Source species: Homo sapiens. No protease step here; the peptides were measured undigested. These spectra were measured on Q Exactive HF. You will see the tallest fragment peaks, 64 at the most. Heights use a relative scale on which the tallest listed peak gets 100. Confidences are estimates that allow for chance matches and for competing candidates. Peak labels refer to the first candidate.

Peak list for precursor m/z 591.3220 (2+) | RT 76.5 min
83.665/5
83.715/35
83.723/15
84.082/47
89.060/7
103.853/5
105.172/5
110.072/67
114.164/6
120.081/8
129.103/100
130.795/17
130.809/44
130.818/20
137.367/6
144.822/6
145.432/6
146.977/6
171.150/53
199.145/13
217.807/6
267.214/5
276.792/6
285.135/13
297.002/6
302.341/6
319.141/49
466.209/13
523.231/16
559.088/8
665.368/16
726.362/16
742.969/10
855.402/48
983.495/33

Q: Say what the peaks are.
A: 319.141 (y2+); 466.209 (y3+); 726.362 (y5+); 855.402 (y6+); 983.495 (y7+); 199.145 (b2+); 171.150 (a2+); 285.135 (FH internal); 84.082 (immonium K-NH3); 110.072 (immonium H); 120.081 (immonium F)

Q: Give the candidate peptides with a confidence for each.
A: VVKEIFFHY
Match confidence: confident, 99%

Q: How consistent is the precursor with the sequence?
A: The m/z calculates to 591.3213, so the error is +1.2 ppm.

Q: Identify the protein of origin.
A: Cold shock domain-containing protein E1 (CSDE1, O75534), residues 205 to 213.

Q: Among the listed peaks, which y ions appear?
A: y2, y3, y5, y6 and y7.